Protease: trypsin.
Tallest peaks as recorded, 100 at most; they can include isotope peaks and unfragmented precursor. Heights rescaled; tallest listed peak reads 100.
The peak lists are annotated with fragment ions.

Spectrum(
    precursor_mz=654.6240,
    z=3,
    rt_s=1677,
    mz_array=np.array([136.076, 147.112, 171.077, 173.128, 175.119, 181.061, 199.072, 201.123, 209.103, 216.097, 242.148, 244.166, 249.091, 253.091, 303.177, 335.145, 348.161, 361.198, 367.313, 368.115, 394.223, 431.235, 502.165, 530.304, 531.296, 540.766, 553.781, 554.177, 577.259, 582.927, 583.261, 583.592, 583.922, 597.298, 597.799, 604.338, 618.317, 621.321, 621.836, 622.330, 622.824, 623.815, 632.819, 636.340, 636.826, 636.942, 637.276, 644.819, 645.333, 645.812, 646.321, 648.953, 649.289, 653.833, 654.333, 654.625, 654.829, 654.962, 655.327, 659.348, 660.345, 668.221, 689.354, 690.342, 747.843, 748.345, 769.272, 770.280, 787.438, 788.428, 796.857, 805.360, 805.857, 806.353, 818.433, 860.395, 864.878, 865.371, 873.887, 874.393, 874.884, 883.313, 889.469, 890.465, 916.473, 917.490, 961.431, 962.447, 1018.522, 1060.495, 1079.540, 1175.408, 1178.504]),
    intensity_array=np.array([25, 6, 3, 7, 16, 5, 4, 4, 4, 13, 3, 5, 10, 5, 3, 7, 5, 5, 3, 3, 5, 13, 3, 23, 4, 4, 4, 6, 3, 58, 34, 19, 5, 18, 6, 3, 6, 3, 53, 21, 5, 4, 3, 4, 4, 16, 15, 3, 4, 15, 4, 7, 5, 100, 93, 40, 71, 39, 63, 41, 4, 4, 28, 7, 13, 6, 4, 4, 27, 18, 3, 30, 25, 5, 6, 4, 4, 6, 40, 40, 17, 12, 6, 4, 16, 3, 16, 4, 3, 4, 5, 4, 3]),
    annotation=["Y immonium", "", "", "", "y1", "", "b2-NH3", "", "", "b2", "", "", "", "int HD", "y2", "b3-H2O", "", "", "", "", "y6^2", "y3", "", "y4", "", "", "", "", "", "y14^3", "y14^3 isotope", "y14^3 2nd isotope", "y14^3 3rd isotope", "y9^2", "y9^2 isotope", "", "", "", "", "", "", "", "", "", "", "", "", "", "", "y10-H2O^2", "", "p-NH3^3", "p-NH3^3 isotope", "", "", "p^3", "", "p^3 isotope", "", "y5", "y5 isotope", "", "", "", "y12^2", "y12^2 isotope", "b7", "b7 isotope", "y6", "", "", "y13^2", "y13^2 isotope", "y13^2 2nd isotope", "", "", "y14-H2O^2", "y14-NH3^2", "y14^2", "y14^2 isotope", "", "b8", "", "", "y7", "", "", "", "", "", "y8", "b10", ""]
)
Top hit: SQHDDADNYEKEVQQR - 99%
PTMs: none
Monoisotopic mass: 1960.8511 Da
Explained intensity: 48%